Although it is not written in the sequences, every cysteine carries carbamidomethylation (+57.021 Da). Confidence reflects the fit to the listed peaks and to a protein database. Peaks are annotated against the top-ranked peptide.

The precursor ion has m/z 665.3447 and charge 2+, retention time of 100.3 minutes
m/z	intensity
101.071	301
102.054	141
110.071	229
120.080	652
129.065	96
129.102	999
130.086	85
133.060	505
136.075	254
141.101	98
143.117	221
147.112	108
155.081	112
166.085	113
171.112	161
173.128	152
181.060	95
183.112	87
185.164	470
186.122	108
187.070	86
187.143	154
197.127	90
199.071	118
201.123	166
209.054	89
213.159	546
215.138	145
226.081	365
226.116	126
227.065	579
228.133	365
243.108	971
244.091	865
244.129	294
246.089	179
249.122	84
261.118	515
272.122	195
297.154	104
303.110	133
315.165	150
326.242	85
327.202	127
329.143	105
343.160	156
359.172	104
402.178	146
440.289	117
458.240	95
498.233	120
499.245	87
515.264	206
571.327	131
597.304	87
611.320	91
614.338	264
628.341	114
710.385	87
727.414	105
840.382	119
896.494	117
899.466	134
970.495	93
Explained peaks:
y1 +N 133.060
y2 +Q 261.118
b2 +IV 213.159
b3 +I 326.242
b4 +N 440.289
b5 +M 571.327
b6 +G 628.341
b7 +V 727.414
b9 +GD 899.466
b10 +A 970.495
y2-H2O 243.108
y2-NH3 244.091
y3-NH3 343.160
b6-NH3 611.320
b7-NH3 710.385
a2 185.164
int VGD 272.122
int NMG 303.110
int VIN 327.202
int GVGD 329.143
int INM 359.172
int NMGV 402.178
int VINM 458.240
Q immonium 101.071
Top candidate: IVINMGVGDAVQN (0.99)
Modified residues: none
Calculated mass: 1328.6758 Da
Precursor mass error: -0.7 ppm
Matched intensity: 44%
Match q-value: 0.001
Protein match: Large ribosomal subunit protein uL5 (rplE, P12877)
Order taken from the database: I1-V2, G8-D9

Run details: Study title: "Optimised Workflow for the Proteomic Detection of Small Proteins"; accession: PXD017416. Biological source: Bacillus subtilis subsp. subtilis str. 168. Protease for the digest: trypsin. Fragmentation used: HCD.